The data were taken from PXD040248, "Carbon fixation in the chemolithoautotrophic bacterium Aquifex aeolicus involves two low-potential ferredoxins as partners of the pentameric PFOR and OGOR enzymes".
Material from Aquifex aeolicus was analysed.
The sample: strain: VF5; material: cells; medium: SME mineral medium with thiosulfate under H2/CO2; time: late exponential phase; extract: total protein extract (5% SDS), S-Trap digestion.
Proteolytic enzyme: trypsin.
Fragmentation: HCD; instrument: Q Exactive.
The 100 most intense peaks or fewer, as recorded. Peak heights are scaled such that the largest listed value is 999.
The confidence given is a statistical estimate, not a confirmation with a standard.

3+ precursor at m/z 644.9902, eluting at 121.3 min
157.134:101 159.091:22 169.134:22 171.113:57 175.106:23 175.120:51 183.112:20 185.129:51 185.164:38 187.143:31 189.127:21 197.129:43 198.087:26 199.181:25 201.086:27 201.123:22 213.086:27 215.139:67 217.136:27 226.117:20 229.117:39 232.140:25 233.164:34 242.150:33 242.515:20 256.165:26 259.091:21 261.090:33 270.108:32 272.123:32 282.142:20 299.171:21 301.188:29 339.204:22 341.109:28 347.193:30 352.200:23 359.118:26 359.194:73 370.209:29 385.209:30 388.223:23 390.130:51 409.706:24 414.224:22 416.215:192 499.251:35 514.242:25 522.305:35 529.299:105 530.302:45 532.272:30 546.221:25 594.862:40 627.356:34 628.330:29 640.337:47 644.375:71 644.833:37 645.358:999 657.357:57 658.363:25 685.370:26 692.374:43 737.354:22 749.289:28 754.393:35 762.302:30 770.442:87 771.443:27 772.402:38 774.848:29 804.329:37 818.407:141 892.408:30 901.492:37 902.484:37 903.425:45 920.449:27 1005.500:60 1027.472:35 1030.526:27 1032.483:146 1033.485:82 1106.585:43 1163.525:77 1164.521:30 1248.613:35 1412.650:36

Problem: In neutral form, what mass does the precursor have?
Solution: With 1.00728 as the proton mass, (m/z − 1.00728) × 3 = 1931.949 Da.

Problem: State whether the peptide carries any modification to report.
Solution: No reportable modification.

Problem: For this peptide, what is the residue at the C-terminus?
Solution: Lysine [K].

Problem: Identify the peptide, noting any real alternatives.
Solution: AVITHYSMEMLQIGPDK
Confidence in the match: high, 99%
Alternative assignments: nothing close

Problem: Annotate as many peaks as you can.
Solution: 359.194 = y3, 416.215 = y4, 529.299 = y5, 657.357 = y6, 770.442 = y7, 901.492 = y8, 1030.526 = y9, 171.113 = b2, 522.305 = b5, 685.370 = b6, 772.402 = b7, 1032.483 = b9, 1163.525 = b10, 640.337 = y6-NH3, 754.393 = b7-H2O, 270.108 = int GPD, 299.171 = int QIG, 352.200 = int ITH, 530.302 = y5 M+1, 658.363 = y6 M+1, 771.443 = y7 M+1, 1033.485 = b9 M+1, 1164.521 = b10 M+1

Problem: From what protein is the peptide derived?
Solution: Metallo-beta-lactamase domain-containing protein (aq_1625, O67548), residues 209 to 225.

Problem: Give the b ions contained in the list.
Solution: b2, b5, b6, b7, b9 and b10.